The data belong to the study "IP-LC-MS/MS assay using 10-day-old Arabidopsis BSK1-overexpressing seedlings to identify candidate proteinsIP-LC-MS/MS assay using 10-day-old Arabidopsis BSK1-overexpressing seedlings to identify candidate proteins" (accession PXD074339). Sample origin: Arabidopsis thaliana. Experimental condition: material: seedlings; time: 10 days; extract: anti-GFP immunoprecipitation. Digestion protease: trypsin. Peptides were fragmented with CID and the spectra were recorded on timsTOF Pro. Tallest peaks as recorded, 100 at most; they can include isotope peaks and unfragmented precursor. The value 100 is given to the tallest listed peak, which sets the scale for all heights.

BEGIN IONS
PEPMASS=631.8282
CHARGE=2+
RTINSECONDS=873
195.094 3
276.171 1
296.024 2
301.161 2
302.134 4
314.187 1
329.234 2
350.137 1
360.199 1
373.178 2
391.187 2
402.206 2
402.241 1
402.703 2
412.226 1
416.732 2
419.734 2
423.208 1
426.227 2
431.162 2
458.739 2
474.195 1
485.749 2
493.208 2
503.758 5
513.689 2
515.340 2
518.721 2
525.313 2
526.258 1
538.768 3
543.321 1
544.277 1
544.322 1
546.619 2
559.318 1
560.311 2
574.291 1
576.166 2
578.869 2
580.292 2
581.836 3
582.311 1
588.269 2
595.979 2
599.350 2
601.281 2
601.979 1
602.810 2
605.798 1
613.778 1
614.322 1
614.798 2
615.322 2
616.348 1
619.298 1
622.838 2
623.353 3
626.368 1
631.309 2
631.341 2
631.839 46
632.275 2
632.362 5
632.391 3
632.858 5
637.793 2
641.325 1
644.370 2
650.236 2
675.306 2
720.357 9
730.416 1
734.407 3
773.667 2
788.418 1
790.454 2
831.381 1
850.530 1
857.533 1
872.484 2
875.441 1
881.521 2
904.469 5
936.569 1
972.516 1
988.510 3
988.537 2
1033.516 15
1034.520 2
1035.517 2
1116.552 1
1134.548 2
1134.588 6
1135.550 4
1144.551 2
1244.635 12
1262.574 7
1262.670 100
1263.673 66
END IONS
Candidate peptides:
1) KTEAITEVDEK - 0.90
Modifications: none
Elemental formula: C53H91N13O22
Intensity explained: 24%
Backbone bonds with an ion: 7 of 10
From protein: Aspartokinase 1, chloroplastic (AK1, Q9LYU8)
Organism: Arabidopsis thaliana
Matched peaks: 631.839 (precursor++) | 1033.516 (y9+) | 720.357 (y6+) | 904.469 (y8+) | 525.313 (b5-H2O+) | 373.178 (y3-H2O+) | 485.749 (b9-NH3++) | 601.281 (y5-H2O+) | 1034.520 (y9+ 13C) | 391.187 (y3+) | 872.484 (b8+) | 1134.548 (y10+) | 644.370 (b6+) | 622.838 (precursor-H2O++) | 1035.517 (y9+ 13C2) | 619.298 (y5+) | 1116.552 (b10+) | 543.321 (b5+) | 412.226 (b4-H2O+) | 626.368 (b6-H2O+)